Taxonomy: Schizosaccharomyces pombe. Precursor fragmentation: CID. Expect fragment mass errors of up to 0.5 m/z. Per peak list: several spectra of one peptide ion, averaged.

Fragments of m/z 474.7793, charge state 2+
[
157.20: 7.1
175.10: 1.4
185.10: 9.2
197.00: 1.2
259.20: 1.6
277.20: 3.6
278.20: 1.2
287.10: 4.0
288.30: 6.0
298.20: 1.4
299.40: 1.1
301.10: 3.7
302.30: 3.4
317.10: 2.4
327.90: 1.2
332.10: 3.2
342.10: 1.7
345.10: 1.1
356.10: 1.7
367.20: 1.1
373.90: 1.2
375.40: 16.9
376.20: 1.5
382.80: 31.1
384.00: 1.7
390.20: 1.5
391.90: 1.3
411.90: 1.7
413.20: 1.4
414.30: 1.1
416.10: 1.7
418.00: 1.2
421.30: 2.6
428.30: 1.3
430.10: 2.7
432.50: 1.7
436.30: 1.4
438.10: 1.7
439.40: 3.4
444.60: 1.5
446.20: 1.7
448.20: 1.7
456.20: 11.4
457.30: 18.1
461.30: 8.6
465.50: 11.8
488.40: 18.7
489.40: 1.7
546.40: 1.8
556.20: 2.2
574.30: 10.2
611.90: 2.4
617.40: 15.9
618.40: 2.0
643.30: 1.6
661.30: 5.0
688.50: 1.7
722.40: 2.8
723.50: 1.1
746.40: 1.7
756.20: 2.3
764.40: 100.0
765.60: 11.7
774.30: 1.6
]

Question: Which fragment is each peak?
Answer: y2 +LR 288.30, y3 +S 375.40, y4 +I 488.40, y5 +E 617.40, y6 +F 764.40, y6(2+) 382.80, y7(2+) +I 439.40, b2 +AI 185.10, b3 +F 332.10, b4 +E 461.30, b5 +I 574.30, b6 +S 661.30, b5-H2O 556.20, prec-H2O(2+) 465.50, y3 isotope 376.20, y4 isotope 489.40, y5 isotope 618.40, y6 isotope 765.60

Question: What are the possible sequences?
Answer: AIFEISLR, 99%

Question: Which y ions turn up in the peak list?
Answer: y2, y3, y4, y5, y6 and y7.

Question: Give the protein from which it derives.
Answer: Pre-mRNA-splicing factor brr2 (brr2, Q9UT24), residues 1132 to 1139.

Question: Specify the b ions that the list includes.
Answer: b2, b3, b4, b5 and b6.

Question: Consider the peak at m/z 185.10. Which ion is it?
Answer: The annotation at m/z 185.10 is b2, which stands for the first 2 residues (AI), charge 1+.